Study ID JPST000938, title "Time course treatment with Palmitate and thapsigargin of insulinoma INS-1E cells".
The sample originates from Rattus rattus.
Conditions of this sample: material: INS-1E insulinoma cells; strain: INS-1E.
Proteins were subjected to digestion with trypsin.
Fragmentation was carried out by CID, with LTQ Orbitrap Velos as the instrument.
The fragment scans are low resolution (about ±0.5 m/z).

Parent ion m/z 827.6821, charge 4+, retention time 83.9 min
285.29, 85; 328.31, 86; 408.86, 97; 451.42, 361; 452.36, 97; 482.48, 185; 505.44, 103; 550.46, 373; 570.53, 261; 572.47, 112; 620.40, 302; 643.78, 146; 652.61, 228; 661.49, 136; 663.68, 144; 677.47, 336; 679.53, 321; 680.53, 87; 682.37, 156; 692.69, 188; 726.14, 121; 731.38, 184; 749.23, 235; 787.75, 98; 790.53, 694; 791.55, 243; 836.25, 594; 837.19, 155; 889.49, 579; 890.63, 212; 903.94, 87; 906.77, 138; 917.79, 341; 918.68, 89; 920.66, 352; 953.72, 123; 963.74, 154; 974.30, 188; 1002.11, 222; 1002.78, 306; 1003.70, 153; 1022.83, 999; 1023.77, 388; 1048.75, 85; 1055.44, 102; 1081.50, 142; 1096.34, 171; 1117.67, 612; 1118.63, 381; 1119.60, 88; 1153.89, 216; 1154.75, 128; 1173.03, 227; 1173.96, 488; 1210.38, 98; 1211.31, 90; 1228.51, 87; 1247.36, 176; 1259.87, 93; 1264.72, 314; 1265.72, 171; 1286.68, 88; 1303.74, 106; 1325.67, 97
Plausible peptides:
- (+304.21)-AEDGIVLDFPLYPTFPQDFHEVK(+304.21) plus a sodium ion in place of a proton (+21.982 Da), site not determined (prob. 0.90)
Fragment assignments:
* 1022.83 = y_14++
* 790.53 = b_5
* 1117.67 = b_8
* 836.25 = y_11++
* 889.49 = b_6
* 1118.63 = b_8 M+1
* 550.46 = y_2
* 451.42 = y_1
* 917.79 = y_12++
* 677.47 = b_4
* 679.53 = y_3
* 1264.72 = b_9
* 1002.78 = b_7
* 620.40 = b_3
* 791.55 = b_5 M+1
* 1173.03 = b_18++
* 1153.89 = y_16++
* 890.63 = b_6 M+1
* 974.30 = y_13++
* 482.48 = y_5++
* 731.38 = y_15+++
* 1265.72 = b_9 M+1
* 1096.34 = y_15++
* 682.37 = y_14+++
* 963.74 = y_5
* 1003.70 = b_7 M+1
* 661.49 = y_3-H2O
* 505.44 = b_2
* 1210.38 = y_17++
* 408.86 = y_4++
* 1325.67 = y_8
* 452.36 = y_1 M+1
* 1259.87 = y_18++
* 680.53 = y_3 M+1